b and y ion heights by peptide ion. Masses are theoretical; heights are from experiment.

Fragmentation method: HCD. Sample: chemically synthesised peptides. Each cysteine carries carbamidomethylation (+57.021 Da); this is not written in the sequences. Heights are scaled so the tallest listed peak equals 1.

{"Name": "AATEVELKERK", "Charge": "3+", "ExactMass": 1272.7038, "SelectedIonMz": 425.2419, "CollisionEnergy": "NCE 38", "peak_list": [[143.081,1.000,"b2+"],[802.478,0.960,"y6+"],[432.257,0.950,"y3+"],[673.436,0.840,"y5+"],[560.352,0.810,"y4+"],[451.277,0.610,"y7++"],[901.547,0.580,"y7+"],[303.214,0.550,"y2+"],[337.221,0.450,"y5++"],[401.743,0.230,"y6++"],[566.322,0.170,"y9++"],[515.798,0.160,"y8++"],[1030.589,0.140,"y8+"],[147.113,0.110,"y1+"],[280.679,0.100,"y4++"],[244.129,0.070,"b3+"],[601.841,0.040,"y10++"]]}

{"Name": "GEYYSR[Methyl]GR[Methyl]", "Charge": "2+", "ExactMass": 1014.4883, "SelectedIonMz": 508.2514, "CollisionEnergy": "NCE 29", "peak_list": [[415.219,1.000,"y6++"],[350.135,0.160,"b3+"],[187.071,0.150,"b2+"],[189.135,0.100,"y1+"],[246.156,0.090,"y2+"],[479.741,0.060,"y7++"],[827.368,0.060,"b7+"],[333.688,0.050,"y5++"],[503.305,0.040,"y4+"],[666.368,0.020,"y5+"],[770.347,0.020,"b6+"],[829.432,0.020,"y6+"],[513.198,0.010,"b4+"]]}

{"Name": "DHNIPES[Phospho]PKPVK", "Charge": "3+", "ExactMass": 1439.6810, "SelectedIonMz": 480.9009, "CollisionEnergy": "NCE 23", "peak_list": [[481.241,1.000,"y8++"],[253.093,0.030,"b2+"],[480.220,0.030,"b4+"],[284.694,0.020,"y5++"],[647.795,0.020,"b11++"],[147.113,0.010,"y1+"],[367.136,0.010,"b3+"],[594.805,0.010,"y10++"],[961.475,0.010,"y8+"]]}

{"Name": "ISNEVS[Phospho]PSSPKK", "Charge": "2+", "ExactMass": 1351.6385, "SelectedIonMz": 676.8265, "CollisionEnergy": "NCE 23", "peak_list": [[620.284,1.000,"y11++"],[576.768,0.910,"y10++"],[810.376,0.830,"y7+"],[643.377,0.790,"y6+"],[372.261,0.670,"y3+"],[909.444,0.450,"y8+"],[444.209,0.390,"b4+"],[543.277,0.380,"b5+"],[459.293,0.280,"y4+"],[147.113,0.190,"y1+"],[201.123,0.170,"b2+"],[1152.530,0.160,"y10+"],[981.392,0.150,"b9+"],[1206.540,0.120,"b11+"],[315.166,0.110,"b3+"],[1038.487,0.110,"y9+"],[1239.562,0.080,"y11+"],[710.276,0.060,"b6+"],[275.208,0.050,"y2+"]]}

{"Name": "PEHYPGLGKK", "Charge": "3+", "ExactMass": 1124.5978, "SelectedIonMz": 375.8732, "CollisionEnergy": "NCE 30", "peak_list": [[364.162,1.000,"b3+"],[502.335,0.650,"y5+"],[599.388,0.570,"y6+"],[300.197,0.410,"y6++"],[332.229,0.320,"y3+"],[527.225,0.300,"b4+"],[147.113,0.270,"y1+"],[445.313,0.200,"y4+"],[681.299,0.130,"b6+"],[341.153,0.100,"b6++"],[762.451,0.100,"y7+"],[275.208,0.090,"y2+"],[264.116,0.070,"b4++"],[182.584,0.060,"b3++"],[450.259,0.060,"y8++"],[227.103,0.050,"b2+"],[223.160,0.020,"y4++"],[381.729,0.020,"y7++"],[514.780,0.020,"y9++"]]}

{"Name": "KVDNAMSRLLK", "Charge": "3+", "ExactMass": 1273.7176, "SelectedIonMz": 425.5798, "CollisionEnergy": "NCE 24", "peak_list": [[573.819,1.000,"y10++"],[524.284,0.530,"y9++"],[564.813,0.400,"b10++"],[147.113,0.200,"y1+"],[616.414,0.200,"y5+"],[466.771,0.130,"y8++"],[508.271,0.110,"b9++"],[528.278,0.100,"b5+"],[747.455,0.080,"y6+"],[451.729,0.060,"b8++"],[374.231,0.040,"y6++"],[187.144,0.030,"y3++"],[343.198,0.030,"b3+"],[457.241,0.030,"b4+"],[818.492,0.030,"y7+"],[228.171,0.020,"b2+"],[260.197,0.020,"y2+"]]}

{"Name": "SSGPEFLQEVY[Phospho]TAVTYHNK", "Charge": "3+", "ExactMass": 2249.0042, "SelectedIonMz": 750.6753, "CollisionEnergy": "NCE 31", "peak_list": [[662.326,1.000,"y5+"],[761.394,0.490,"y6+"],[933.479,0.440,"y8+"],[832.431,0.410,"y7+"],[1176.509,0.380,"y9+"],[896.919,0.330,"y14++"],[1009.967,0.330,"y16++"],[261.156,0.270,"y2+"],[398.215,0.260,"y3+"],[561.278,0.260,"y4+"],[823.385,0.260,"y13++"],[147.113,0.130,"y1+"],[1275.577,0.130,"y10+"],[1038.477,0.120,"y17++"],[588.758,0.100,"y9++"],[975.442,0.100,"b9+"],[638.292,0.090,"y10++"],[1074.510,0.080,"b10+"],[175.071,0.070,"b2+"],[961.440,0.070,"y15++"]]}

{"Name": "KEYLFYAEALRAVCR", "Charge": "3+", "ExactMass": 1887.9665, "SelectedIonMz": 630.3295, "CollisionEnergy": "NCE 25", "peak_list": [[880.943,1.000,"y14++"],[816.422,0.980,"y13++"],[678.348,0.470,"y11++"],[734.890,0.320,"y12++"],[604.814,0.260,"y10++"],[258.145,0.090,"b2+"],[423.242,0.090,"y7++"],[534.292,0.070,"b4+"],[523.282,0.060,"y9++"],[421.208,0.050,"b3+"],[175.119,0.040,"y1+"],[681.361,0.040,"b5+"],[844.424,0.020,"b6+"]]}

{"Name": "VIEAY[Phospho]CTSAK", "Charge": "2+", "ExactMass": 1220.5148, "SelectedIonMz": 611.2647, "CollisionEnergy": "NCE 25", "peak_list": [[1009.370,1.000,"y8+"],[213.160,0.730,"b2+"],[880.327,0.720,"y7+"],[561.730,0.330,"y9++"],[809.290,0.280,"y6+"],[505.188,0.260,"y8++"],[342.202,0.170,"b3+"],[566.260,0.100,"y5+"],[305.182,0.080,"y3+"],[1122.454,0.070,"y9+"],[406.230,0.060,"y4+"],[147.113,0.040,"y1+"],[218.150,0.040,"y2+"],[405.149,0.040,"y6++"],[440.667,0.040,"y7++"],[413.239,0.030,"b4+"],[656.269,0.020,"b5+"]]}

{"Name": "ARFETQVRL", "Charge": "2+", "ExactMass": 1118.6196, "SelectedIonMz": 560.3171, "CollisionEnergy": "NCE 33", "peak_list": [[892.489,1.000,"y7+"],[494.770,0.600,"b8++"],[616.378,0.600,"y5+"],[733.363,0.600,"b6+"],[745.420,0.400,"y6+"],[832.431,0.400,"b7+"],[228.146,0.200,"b2+"]]}